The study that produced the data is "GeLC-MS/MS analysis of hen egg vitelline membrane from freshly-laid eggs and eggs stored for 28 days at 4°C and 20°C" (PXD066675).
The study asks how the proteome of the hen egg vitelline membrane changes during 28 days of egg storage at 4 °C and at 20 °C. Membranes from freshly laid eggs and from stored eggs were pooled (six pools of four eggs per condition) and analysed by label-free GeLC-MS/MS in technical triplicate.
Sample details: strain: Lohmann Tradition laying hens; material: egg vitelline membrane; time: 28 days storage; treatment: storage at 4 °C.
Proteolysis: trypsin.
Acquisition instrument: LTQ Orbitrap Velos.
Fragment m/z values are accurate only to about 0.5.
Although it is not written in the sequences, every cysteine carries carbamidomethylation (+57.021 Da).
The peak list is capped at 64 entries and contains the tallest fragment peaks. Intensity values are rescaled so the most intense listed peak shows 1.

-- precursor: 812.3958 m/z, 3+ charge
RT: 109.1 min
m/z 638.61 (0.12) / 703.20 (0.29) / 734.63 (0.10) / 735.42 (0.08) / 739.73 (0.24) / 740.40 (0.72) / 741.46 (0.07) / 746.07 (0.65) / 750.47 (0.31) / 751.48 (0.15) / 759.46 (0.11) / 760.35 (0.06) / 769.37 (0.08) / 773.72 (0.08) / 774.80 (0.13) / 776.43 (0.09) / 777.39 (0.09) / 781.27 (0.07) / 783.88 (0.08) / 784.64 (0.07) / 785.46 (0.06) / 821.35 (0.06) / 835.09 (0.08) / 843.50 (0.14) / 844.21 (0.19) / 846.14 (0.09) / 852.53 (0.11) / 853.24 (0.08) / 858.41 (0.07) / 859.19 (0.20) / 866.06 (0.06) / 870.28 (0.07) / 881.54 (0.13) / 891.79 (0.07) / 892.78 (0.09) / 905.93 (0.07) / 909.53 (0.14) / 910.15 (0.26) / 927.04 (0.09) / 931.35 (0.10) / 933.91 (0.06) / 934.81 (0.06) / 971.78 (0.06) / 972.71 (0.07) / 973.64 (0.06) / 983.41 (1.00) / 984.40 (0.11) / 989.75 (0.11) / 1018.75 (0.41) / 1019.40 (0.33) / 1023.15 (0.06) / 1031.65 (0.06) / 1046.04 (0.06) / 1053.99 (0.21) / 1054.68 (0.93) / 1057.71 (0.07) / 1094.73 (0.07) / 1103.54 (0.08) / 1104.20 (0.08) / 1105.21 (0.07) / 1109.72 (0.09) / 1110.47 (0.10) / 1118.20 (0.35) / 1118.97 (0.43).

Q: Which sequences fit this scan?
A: SIQAAFNWLEFHQLPNGCFR (0.99)

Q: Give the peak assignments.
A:
y15++	983.41
y18+++	746.07
y16++	1018.75
y18++	1118.20
y6+	750.47
y11++ or y17+++	703.20
y17++	1053.99
y6+ iso1	751.48
y14++	909.53
b14++ or y13-H2O++	843.50
y10++	638.61
y12++	759.46
y13++	852.53
b18++	1057.71
b9+	1031.65

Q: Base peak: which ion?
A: m/z 983.41 represents y15++, namely the last 15 residues (FNWLEFHQLPNGCFR), charge 2+.

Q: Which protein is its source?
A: Alpha-2-macroglobulin like 1 (A2ML1, A0A8V0ZQ48), residues 633 to 652.